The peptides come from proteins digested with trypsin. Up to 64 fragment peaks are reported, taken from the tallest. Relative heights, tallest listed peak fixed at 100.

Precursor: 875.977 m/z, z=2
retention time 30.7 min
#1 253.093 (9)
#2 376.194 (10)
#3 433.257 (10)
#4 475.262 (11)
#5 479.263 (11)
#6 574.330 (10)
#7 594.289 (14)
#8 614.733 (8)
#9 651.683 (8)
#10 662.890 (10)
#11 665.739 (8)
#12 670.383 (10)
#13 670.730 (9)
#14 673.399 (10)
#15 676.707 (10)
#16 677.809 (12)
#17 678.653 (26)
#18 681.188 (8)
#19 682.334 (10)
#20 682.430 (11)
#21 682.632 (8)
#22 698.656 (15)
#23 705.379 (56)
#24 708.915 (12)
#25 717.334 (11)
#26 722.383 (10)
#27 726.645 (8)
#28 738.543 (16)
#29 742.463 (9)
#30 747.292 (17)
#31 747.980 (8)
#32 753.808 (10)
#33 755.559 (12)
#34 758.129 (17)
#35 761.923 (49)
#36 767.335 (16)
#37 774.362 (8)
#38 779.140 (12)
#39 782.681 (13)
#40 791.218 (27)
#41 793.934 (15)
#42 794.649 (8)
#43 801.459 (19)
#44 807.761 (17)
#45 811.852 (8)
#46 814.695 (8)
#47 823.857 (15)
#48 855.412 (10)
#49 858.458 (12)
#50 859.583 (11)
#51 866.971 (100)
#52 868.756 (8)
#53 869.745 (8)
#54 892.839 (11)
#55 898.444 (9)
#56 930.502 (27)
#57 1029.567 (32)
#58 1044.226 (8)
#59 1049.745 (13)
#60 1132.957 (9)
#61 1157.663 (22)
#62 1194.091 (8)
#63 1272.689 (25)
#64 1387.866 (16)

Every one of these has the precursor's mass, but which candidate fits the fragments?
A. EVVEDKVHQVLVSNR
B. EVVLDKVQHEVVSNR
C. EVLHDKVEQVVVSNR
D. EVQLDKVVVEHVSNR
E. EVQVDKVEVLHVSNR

EVLHDKVEQVVVSNR, candidate C. Match counts for b and y ions: 3 for A, 4 for B, 14 for C, 3 for D and 3 for E.

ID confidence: confident, 99%
Fragment ions:
- precursor-H2O++, 866.971
- y12++, 705.379
- y13++, 761.923
- y9, 1029.567
- y8, 930.502
- y11, 1272.689
- y10, 1157.663
- y7, 801.459
- b5, 594.289
- b4, 479.263
- y4, 475.262
- b6, 722.383
- y5, 574.330
- y3, 376.194
- y6, 673.399
- HD internal, 253.093